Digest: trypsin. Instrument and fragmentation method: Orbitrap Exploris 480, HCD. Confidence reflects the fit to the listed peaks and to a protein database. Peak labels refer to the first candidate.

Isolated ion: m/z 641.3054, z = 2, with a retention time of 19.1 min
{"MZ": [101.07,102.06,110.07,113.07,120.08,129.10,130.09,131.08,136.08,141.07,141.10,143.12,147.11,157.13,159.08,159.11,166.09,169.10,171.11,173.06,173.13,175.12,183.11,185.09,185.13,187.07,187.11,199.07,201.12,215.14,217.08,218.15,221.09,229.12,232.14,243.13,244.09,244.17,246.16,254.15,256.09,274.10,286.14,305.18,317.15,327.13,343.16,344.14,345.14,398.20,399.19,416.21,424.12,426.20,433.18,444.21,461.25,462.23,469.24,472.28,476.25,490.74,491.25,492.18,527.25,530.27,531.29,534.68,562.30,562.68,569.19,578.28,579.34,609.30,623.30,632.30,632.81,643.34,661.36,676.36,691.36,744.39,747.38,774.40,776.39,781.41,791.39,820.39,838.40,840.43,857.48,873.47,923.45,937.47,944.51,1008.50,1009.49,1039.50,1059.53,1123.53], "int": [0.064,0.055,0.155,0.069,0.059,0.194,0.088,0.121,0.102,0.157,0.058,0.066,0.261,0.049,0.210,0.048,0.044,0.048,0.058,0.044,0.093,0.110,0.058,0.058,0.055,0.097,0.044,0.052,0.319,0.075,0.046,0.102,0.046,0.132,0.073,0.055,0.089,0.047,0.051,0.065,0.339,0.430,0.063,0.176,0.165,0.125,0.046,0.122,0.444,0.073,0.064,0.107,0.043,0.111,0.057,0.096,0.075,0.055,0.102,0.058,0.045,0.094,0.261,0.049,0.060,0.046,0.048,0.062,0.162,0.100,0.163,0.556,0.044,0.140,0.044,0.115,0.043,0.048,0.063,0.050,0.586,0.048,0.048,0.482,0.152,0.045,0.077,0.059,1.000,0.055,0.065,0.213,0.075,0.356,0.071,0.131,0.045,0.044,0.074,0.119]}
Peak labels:
* 147.11 = y1 +K
* 218.15 = y2 +A
* 305.18 = y3 +S
* 491.25 = y5 +GE
* 578.28 = y6 +S
* 691.36 = y7 +L
* 838.40 = y8 +M[Oxidation]
* 937.47 = y9 +V
* 469.24 = y9^2+
* 1008.50 = y10 +A
* 1123.53 = y11 +D
* 159.08 = b2 +GT
* 274.10 = b3 +D
* 345.14 = b4 +A
* 444.21 = b5 +V
* 129.10 = y1-H2O
* 130.09 = y1-NH3
* 201.12 = y2-NH3
* 416.21 = y4-H2O
* 774.40 = y8-CH4SO
* 820.39 = y8-H2O
* 873.47 = y9-CH4SO
* 944.51 = y10-CH4SO
* 1059.53 = y11-CH4SO
* 141.07 = b2-H2O
* 256.09 = b3-H2O
* 327.13 = b4-H2O
* 426.20 = b5-H2O
* 527.25 = b6-CH4SO
* 131.08 = a2
* 317.15 = a4
* 609.30 = precursor-CH4SO^2+
* 632.30 = precursor-H2O^2+
* 143.12 = int AV-CO
* 171.11 = int AV
* 187.07 = int DA
* 199.07 = int TD-H2O
* 217.08 = int TD
* 286.14 = int DAV
* 433.18 = int DAVM[Oxidation]
* 102.06 = Imm-E
Candidates, best first:
  GTDAVM[Oxidation]LSGESAK	high
Molecular formula: C51H88N14O22S
Monoisotopic mass: 1280.5918 Da
Error: +3.4 ppm
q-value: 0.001
Measured neutral mass: 1280.596 Da
Specificity: one end was not made by the enzyme